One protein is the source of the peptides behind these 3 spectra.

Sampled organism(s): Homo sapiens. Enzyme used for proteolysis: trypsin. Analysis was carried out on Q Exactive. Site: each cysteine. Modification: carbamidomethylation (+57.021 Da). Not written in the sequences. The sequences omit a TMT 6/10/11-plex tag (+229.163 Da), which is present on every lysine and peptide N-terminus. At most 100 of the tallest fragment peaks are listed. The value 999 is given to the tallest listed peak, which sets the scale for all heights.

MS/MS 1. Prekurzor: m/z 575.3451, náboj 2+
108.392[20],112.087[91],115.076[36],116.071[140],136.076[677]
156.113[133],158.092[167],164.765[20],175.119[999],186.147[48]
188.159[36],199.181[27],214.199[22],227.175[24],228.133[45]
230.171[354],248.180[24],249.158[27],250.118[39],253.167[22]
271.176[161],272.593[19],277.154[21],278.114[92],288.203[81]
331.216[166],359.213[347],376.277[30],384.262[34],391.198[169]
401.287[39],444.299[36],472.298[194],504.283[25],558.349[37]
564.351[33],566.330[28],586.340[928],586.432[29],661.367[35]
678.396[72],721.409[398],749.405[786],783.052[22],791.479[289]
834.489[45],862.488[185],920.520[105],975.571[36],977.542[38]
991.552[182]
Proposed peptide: EINYILR
P(correct): 0.99
Close rivals: n/a
Fragment assignments: R-NH3 immonium = 112.087 | Y immonium = 136.076 | y1-NH3 = 158.092 | y1 = 175.119 | IL-CO internal = 199.181 | IL internal = 227.175 | IN internal = 228.133 | whole tag = 230.171 | YI-CO internal = 249.158 | NY-CO internal = 250.118 | y2-NH3 = 271.176 | YI internal = 277.154 | NY internal = 278.114 | y2 = 288.203 | a1 = 331.216 | b1 = 359.213 | y3-NH3 = 384.262 | INY internal = 391.198 | y3 = 401.287 | a2 = 444.299 | b2 = 472.298 | INYI internal = 504.283 | a3 = 558.349 | y4 = 564.351 | b3 = 586.340 | y5-NH3 = 661.367 | y5 = 678.396 | a4 = 721.409 | b4 = 749.405 | y6 = 791.479 | a5 = 834.489 | b5 = 862.488 | b6 = 975.571

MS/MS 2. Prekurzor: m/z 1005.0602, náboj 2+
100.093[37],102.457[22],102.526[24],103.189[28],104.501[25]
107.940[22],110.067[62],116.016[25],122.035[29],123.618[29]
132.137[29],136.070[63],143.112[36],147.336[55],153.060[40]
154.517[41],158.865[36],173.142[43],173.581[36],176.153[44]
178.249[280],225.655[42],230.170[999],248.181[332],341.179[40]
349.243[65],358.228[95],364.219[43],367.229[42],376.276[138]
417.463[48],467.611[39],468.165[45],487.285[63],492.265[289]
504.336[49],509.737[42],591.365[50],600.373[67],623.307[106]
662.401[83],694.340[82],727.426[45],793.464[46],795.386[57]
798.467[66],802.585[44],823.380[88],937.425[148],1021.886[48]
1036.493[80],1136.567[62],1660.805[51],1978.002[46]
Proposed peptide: FDMAENVVIVASQK
P(correct): 0.99
Close rivals: n/a
Fragment assignments: whole tag = 230.170 | a1 = 349.243 | y1 = 376.276 | b2 = 492.265 | y2 = 504.336 | y3 = 591.365 | b3 = 623.307 | y4 = 662.401 | b4 = 694.340 | a5 = 795.386 | b5 = 823.380 | b6 = 937.425 | b7 = 1036.493

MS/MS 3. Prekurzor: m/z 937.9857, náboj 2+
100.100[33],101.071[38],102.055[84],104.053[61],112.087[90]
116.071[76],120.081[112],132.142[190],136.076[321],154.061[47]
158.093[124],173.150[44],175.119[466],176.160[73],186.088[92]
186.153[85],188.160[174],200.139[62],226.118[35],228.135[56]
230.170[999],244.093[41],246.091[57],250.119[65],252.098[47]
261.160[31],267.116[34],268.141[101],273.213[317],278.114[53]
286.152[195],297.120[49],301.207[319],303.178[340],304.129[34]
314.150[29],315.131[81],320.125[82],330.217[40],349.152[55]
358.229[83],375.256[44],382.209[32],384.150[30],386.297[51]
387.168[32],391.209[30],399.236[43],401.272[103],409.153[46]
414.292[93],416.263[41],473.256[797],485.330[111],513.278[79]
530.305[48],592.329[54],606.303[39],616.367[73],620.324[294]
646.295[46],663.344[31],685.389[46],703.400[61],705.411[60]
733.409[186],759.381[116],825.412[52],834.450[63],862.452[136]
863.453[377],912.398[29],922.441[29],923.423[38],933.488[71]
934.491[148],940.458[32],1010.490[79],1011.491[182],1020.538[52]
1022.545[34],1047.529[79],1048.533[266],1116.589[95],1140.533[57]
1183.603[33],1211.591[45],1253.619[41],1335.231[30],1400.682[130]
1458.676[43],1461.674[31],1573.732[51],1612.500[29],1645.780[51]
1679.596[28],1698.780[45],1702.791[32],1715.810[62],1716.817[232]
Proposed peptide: AIAMSLGQDIPMDQR
P(correct): 0.99
Close rivals: n/a
Fragment assignments: Q immonium = 101.071 | M immonium = 104.053 | R-NH3 immonium = 112.087 | y1-NH3 = 158.093 | y1 = 175.119 | whole tag = 230.170 | a1 = 273.213 | y2-NH3 = 286.152 | b1 = 301.207 | y2 = 303.178 | a2 = 386.297 | b2 = 414.292 | b3 = 485.330 | b4 = 616.367 | y5 = 646.295 | b5-H2O = 685.389 | b5 = 703.400 | y6 = 759.381 | b9 = 1116.589 | y13 = 1461.674

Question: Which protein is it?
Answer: E3 ubiquitin-protein ligase HUWE1 (HUWE1, Q7Z6Z7).